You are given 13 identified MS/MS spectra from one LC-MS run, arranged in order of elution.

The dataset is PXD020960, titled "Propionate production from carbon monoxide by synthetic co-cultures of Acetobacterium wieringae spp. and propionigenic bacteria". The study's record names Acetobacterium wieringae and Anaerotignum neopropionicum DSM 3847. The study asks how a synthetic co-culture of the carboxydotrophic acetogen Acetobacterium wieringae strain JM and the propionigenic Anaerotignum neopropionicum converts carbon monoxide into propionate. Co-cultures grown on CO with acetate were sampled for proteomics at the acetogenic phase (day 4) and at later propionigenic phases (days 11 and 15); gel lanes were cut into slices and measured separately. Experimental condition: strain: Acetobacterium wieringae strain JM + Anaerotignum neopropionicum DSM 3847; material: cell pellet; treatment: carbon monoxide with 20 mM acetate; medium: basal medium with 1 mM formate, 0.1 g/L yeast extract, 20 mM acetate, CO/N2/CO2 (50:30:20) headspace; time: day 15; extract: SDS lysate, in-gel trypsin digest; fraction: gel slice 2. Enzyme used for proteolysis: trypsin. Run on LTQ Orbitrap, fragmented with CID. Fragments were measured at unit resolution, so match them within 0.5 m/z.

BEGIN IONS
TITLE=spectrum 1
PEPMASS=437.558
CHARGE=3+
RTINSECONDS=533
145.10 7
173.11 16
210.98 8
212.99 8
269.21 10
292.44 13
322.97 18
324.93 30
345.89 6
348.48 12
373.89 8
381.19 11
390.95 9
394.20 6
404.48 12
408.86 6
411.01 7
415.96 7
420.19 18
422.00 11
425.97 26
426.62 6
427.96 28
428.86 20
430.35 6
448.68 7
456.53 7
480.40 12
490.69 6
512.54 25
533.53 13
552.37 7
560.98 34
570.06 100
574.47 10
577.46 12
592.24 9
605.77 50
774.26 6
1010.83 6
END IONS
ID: TADKDNEVYKK, probability 99%
Calculated mass: 1309.6514 Da; Protein match: D-methionine-binding lipoprotein MetQ (metQ, A0A136WEB0); Location: 254-264
Labelled peaks: 145.10 -> a2, 173.11 -> b2, 269.21 -> y4^2, 322.97 -> b6^2, 324.93 -> y5-H2O^2, 390.95 -> y6^2, 420.19 -> y3-H2O, 448.68 -> y7^2, 512.54 -> y8^2, 560.98 -> y9-H2O^2, 570.06 -> y9^2, 605.77 -> y10^2, 774.26 -> b7

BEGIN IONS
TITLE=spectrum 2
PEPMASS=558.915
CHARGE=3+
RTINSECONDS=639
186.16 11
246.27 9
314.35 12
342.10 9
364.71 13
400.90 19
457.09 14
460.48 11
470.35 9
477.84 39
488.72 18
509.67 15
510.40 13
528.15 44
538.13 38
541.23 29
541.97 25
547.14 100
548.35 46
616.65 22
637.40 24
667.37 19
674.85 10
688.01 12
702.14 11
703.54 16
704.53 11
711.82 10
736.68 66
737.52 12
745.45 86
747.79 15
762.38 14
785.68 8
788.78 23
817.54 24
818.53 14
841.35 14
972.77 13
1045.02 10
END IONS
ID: NADGNTGDINENGQQK, probability 90%
Calculated mass: 1673.7241 Da; Protein match: Putative thiamine biosynthesis protein (CLNEO_01630, A0A136WHW1); Location: 27-42
Labelled peaks: 186.16 -> b2, 457.09 -> y8-H2O^2, 460.48 -> y4, 477.84 -> b10-H2O^2, 688.01 -> y13^2, 703.54 -> y6, 736.68 -> y14-H2O^2, 745.45 -> b8 or y14^2, 817.54 -> y7, 818.53 -> y7 13C

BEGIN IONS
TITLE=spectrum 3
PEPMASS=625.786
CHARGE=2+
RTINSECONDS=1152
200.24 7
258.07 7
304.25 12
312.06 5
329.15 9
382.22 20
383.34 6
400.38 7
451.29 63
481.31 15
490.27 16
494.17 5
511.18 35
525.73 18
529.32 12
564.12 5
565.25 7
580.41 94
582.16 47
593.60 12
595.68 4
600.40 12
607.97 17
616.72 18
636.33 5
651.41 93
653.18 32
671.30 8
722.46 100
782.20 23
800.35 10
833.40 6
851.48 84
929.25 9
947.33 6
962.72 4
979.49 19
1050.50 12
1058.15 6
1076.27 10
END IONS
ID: EAAQEAAEFER, probability 99%
Calculated mass: 1249.5575 Da; Protein match: 2,3-diketo-L-gulonate-binding periplasmic protein YiaO (yiaO_2, A0A136WDZ7); Location: 274-284
Labelled peaks: 304.25 -> y2, 382.22 -> b4-H2O, 400.38 -> b4, 451.29 -> y3, 481.31 -> y8-H2O^2, 490.27 -> y8^2, 525.73 -> y9^2, 529.32 -> b5, 580.41 -> y4, 600.40 -> b6, 616.72 -> parent-H2O^2, 651.41 -> y5, 671.30 -> b7, 722.46 -> y6, 800.35 -> b8, 833.40 -> y7-H2O, 851.48 -> y7, 979.49 -> y8, 1050.50 -> y9

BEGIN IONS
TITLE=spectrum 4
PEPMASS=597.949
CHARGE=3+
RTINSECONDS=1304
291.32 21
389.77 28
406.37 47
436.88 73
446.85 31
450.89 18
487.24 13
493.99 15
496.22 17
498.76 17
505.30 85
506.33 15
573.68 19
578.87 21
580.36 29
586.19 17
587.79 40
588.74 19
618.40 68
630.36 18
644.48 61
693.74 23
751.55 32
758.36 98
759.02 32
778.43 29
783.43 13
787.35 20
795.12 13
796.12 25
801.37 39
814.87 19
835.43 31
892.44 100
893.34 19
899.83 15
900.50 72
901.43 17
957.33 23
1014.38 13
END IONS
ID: YLDGHGSAVGGC[Carbamidomethyl]IVDSGK, probability 99%
Calculated mass: 1790.8257 Da; Protein match: Methionine gamma-lyase (mdeA_1, A0A136WFP8); Location: 209-226
Labelled peaks: 291.32 -> y3, 389.77 -> y7^2, 406.37 -> y4, 446.85 -> y9^2, 450.89 -> b9^2, 487.24 -> y5-H2O or y10-H2O^2, 496.22 -> y10^2, 498.76 -> b11-H2O^2, 505.30 -> y5, 506.33 -> y5 13C, 578.87 -> b12-H2O^2, 586.19 -> b5, 587.79 -> b12^2, 618.40 -> y6, 644.48 -> b13^2, 693.74 -> b14^2, 751.55 -> b15^2, 758.36 -> y16^2, 778.43 -> y7, 783.43 -> b8-H2O, 795.12 -> b16^2, 801.37 -> b8, 835.43 -> y8, 892.44 -> y9, 893.34 -> y9 13C, 900.50 -> b9, 901.43 -> b9 13C, 1014.38 -> b11

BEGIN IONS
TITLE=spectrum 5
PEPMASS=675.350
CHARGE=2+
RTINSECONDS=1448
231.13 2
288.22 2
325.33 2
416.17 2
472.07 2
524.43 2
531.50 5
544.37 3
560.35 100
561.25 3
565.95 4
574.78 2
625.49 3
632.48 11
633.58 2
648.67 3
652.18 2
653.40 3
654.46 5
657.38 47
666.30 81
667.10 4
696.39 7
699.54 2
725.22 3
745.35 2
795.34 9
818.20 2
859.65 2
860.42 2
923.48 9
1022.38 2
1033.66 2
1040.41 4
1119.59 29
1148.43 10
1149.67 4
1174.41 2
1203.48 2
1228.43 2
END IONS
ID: TEPVQVATDVYK, probability 99%
Calculated mass: 1348.6874 Da; Protein match: Trifunctional nucleotide phosphoesterase protein YfkN (yfkN, A0A136WB94); Location: 583-594
Labelled peaks: 231.13 -> b2, 524.43 -> y4, 560.35 -> y10^2, 625.49 -> y5, 654.46 -> b6, 666.30 -> parent-H2O^2, 696.39 -> y6, 725.22 -> b7, 795.34 -> y7, 923.48 -> y8, 1040.41 -> b10, 1119.59 -> y10

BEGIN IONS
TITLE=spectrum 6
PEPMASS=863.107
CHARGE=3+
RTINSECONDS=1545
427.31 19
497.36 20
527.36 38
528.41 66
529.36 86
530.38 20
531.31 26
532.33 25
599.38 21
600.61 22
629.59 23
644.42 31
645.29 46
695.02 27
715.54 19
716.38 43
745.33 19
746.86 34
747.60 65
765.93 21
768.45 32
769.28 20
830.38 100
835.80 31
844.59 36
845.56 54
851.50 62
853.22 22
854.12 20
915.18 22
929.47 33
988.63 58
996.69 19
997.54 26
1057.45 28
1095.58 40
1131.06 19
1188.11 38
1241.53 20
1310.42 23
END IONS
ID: VLDANVM[Oxidation]DPDKSQTQVNTAVANIK, probability 90%
Calculated mass: 2586.2959 Da; Protein match: Ig domain-containing protein (FXB42_07885, A0A5D0WN88); Location: 657-680
Labelled peaks: 427.31 -> y4-H2O, 529.36 -> y10^2, 715.54 -> b13^2, 716.38 -> y7, 765.93 -> b14^2, 830.38 -> y8, 915.18 -> y17^2, 929.47 -> y9, 988.63 -> y18^2, 1057.45 -> y10, 1131.06 -> y21^2, 1188.11 -> y22^2

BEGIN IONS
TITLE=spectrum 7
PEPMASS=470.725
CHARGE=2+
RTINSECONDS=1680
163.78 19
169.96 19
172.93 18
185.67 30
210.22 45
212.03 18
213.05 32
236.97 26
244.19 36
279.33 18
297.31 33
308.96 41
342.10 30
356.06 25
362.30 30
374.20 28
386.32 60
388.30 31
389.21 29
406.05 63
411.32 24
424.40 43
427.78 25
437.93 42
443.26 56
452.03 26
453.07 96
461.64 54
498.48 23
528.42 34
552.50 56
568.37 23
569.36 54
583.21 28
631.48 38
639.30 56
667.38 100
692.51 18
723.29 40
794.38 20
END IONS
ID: SWDEIYK, probability 90%
Calculated mass: 939.4338 Da
Labelled peaks: 461.64 -> parent-H2O^2, 552.50 -> y4, 631.48 -> b5, 667.38 -> y5, 794.38 -> b6

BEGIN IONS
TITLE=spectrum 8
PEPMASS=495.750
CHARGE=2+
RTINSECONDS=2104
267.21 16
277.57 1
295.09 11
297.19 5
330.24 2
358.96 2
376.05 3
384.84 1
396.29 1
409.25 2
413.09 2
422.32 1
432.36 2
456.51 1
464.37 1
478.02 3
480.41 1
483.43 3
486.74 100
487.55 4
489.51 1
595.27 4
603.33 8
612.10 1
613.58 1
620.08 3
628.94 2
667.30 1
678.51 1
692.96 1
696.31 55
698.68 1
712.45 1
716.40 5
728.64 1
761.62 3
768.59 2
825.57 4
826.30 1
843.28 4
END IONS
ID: FFTDSFVK, probability 98%
Calculated mass: 989.4858 Da
Labelled peaks: 267.21 -> a2, 295.09 -> b2, 376.05 -> y3-NH3, 486.74 -> parent-H2O^2, 595.27 -> y5, 696.31 -> y6, 843.28 -> y7

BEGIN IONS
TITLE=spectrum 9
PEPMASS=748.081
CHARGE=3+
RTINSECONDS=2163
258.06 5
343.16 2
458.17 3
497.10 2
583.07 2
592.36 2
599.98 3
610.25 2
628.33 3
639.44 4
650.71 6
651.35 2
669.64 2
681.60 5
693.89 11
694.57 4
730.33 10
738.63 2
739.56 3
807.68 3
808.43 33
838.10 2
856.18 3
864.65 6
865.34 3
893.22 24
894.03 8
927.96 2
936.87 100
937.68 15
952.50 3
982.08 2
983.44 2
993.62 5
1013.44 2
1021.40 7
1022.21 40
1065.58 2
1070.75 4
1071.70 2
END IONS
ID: SLGISGIDISTQPGASAAIDKIK, probability 90%
Calculated mass: 2241.2216 Da; Protein match: Flagellin (hag, A0A136WFM5); Location: 419-441
Labelled peaks: 258.06 -> b3, 343.16 -> a4, 458.17 -> b5, 599.98 -> y12^2, 610.25 -> b7-H2O, 628.33 -> b7, 693.89 -> y14^2, 808.43 -> y16^2, 864.65 -> y17^2, 893.22 -> y18^2, 936.87 -> y19^2, 1021.40 -> y21^2

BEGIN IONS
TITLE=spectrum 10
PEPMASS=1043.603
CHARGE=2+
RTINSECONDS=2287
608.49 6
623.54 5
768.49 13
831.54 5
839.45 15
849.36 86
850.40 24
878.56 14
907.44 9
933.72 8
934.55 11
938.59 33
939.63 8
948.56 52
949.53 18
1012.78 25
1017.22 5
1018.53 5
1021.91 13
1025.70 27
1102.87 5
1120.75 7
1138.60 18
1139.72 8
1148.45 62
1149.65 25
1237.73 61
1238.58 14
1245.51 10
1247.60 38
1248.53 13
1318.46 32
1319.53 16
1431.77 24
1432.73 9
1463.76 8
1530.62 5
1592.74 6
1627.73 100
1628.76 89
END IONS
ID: TTQKPVLAVSIVPEETFVK, probability 90%
Calculated mass: 2085.1722 Da; Protein match: High-affinity zinc uptake system binding-protein ZnuA (znuA, A0A136WEP6); Location: 33-51
Labelled peaks: 623.54 -> y5, 768.49 -> b7, 831.54 -> y7-H2O, 839.45 -> b8, 849.36 -> y7, 850.40 -> y7 13C, 878.56 -> y16^2, 933.72 -> y17-H2O^2, 938.59 -> b9, 939.63 -> b9 13C, 948.56 -> y8, 949.53 -> y8 13C, 1025.70 -> b10, 1120.75 -> b11-H2O, 1138.60 -> b11, 1139.72 -> b11 13C, 1148.45 -> y10, 1149.65 -> y10 13C, 1237.73 -> b12, 1238.58 -> b12 13C, 1247.60 -> y11, 1248.53 -> y11 13C, 1318.46 -> y12, 1319.53 -> y12 13C, 1431.77 -> y13, 1432.73 -> y13 13C, 1463.76 -> b14, 1530.62 -> y14, 1592.74 -> b15, 1627.73 -> y15, 1628.76 -> y15 13C

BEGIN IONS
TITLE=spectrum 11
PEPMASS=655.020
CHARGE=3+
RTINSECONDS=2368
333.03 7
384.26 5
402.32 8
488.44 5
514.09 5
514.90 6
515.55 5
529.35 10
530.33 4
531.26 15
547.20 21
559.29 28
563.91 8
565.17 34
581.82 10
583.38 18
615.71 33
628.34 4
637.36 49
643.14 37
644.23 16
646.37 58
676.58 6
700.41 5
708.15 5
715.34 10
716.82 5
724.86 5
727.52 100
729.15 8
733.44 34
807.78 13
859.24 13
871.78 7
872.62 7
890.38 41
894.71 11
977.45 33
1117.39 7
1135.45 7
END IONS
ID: VAM[Oxidation]NVPIFTGALGSTEIAR, probability 90%
Calculated mass: 1962.0244 Da
Labelled peaks: 514.90 -> b10-H2O^2, 529.35 -> y11-H2O^2, 531.26 -> b5, 559.29 -> b11^2, 615.71 -> b12^2, 628.34 -> b6, 715.34 -> y7-H2O, 716.82 -> y14^2, 733.44 -> y7, 859.24 -> b17^2, 894.71 -> b18^2, 1117.39 -> b11

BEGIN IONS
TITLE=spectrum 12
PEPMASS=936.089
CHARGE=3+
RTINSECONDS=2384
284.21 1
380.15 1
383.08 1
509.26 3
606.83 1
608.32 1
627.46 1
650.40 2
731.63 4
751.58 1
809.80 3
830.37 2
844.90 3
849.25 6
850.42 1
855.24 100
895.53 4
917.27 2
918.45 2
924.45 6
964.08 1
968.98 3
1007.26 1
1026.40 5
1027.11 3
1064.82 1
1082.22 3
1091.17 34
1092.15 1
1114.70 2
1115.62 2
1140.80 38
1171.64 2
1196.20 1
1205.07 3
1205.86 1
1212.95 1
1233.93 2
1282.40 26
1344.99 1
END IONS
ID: ENPGEVEDFTAGVFDNENLSHDVSGK, probability 90%
Calculated mass: 2805.2366 Da
Labelled peaks: 731.63 -> y13^2, 809.80 -> y15^2, 844.90 -> y16^2, 855.24 -> y24^3, 895.53 -> y17^2, 968.98 -> y18^2, 1026.40 -> y19^2, 1082.22 -> y20-H2O^2, 1091.17 -> y20^2, 1140.80 -> y21^2, 1171.64 -> b11-H2O, 1205.07 -> y22^2, 1233.93 -> y23^2, 1282.40 -> y24^2

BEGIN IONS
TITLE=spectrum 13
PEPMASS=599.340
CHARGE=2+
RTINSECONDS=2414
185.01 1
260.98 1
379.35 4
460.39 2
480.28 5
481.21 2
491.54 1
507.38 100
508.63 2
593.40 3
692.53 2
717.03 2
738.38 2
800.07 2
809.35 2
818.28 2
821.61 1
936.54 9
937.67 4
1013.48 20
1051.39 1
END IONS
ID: AIPDEVLAELK, probability 90%
Calculated mass: 1196.6653 Da
Labelled peaks: 379.35 -> b4-H2O, 507.38 -> y9^2, 738.38 -> b7, 809.35 -> b8, 1013.48 -> y9